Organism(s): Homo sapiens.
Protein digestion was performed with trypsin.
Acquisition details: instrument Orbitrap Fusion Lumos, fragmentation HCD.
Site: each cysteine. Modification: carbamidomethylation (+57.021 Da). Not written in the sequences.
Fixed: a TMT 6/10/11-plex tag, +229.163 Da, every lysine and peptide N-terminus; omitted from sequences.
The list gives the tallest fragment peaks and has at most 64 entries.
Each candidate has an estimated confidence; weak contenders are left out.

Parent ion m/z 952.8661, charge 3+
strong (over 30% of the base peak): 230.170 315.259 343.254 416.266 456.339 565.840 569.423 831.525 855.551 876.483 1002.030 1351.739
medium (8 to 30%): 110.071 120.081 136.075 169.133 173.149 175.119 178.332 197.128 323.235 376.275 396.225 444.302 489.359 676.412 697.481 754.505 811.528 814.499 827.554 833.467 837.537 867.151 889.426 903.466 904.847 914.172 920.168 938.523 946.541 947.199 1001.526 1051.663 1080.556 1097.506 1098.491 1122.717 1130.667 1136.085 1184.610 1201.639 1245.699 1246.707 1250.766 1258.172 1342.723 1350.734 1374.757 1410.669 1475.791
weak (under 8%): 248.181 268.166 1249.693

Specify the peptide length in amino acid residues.
A total of 22 residues.

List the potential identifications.
ILLQGTPVAQMTEDAIDGERLK
P(correct): 99%

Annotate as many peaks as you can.
int(PV-28) 169.133
int(PV) 197.128
tag ion 230.170
int(PVA) 268.166
a1 315.259
y3^2 323.235
b1 343.254
y1 376.275
int(PVAQ) 396.225
y5^2 416.266
b2 456.339
y2 489.359
y8^2 565.840
b3 569.423
b4 697.481
b5 754.505
y5-17 814.499
a6 827.554
y5 831.525
b6-18 837.537
b6 855.551
y14^2 903.466
precursor-17^3 947.199
y16^2 1001.526
y16^2 13C 1002.030
b8 1051.663
y18^2 1080.556
b9 1122.717
y8 1130.667
y19-17^2 1136.085
y9 1245.699
y9 13C 1246.707
b10 1250.766
y11 1475.791

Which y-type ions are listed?
y1, y2, y3, y5, y8, y9, y11, y14, y16 and y18.

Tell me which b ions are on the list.
b1, b2, b3, b4, b5, b6, b8, b9 and b10.

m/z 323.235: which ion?
That's y3^2 at m/z 323.235, in other words the last 3 residues (RLK), charge 2+.